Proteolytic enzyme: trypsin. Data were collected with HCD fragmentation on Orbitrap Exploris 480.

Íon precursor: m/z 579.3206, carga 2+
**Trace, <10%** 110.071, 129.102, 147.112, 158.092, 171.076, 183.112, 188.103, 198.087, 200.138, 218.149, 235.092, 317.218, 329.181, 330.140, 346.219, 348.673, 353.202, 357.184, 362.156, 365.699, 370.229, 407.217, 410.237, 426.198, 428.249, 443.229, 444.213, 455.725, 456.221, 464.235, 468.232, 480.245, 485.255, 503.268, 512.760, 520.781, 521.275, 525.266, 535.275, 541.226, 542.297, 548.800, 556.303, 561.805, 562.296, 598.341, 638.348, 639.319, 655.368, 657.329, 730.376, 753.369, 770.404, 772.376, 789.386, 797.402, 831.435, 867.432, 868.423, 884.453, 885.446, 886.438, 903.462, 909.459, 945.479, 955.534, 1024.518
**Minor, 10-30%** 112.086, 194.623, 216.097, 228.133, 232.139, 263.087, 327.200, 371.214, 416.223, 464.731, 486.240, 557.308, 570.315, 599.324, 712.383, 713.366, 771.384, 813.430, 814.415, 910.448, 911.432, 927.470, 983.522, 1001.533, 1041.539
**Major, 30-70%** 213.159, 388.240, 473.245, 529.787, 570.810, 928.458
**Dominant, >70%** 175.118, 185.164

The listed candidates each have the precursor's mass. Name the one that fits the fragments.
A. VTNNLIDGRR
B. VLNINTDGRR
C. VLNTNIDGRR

Candidate C. Matching the b and y ions to the spectrum gives 8 for A, 13 for B and 16 for C.

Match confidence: 0.99
What each peak is: immonium R-NH3 (112.086); y(1)-NH3 (158.092); y(1) (175.118); a(2) (185.164); int. NT-CO (188.103); int. NT-H2O (198.087); int. LN-CO (200.138); b(2) (213.159); int. NT (216.097); int. LN (228.133); b(3) (327.200); int. LNT (329.181); int. NTN (330.140); y(6)-NH3++ (357.184); y(6)++ (365.699); y(3)-H2O (370.229); y(3)-NH3 (371.214); y(3) (388.240); y(7)-H2O++ (407.217); b(4)-H2O (410.237); y(7)++ (416.223); b(4) (428.249); y(8)-H2O++ (464.235); y(8)-NH3++ (464.731); y(8)++ (473.245); y(4)-H2O (485.255); y(4)-NH3 (486.240); y(4) (503.268); y(9)-H2O++ (520.781); y(9)-NH3++ (521.275); b(5)-NH3 (525.266); y(9)++ (529.787); b(5) (542.297); prec-H2O++ (570.315); prec-NH3++ (570.810); y(5)-H2O (598.341); y(5)-NH3 (599.324); b(6)-NH3 (638.348); b(6) (655.368); y(6)-H2O (712.383); y(6)-NH3 (713.366); b(7)-NH3 (753.369); b(7) (770.404); y(7)-H2O (813.430); y(7)-NH3 (814.415); y(7) (831.435); y(8)-H2O (927.470); y(8)-NH3 (928.458); y(8) (945.479); a(9) (955.534); b(9) (983.522); y(9)-NH3 (1041.539)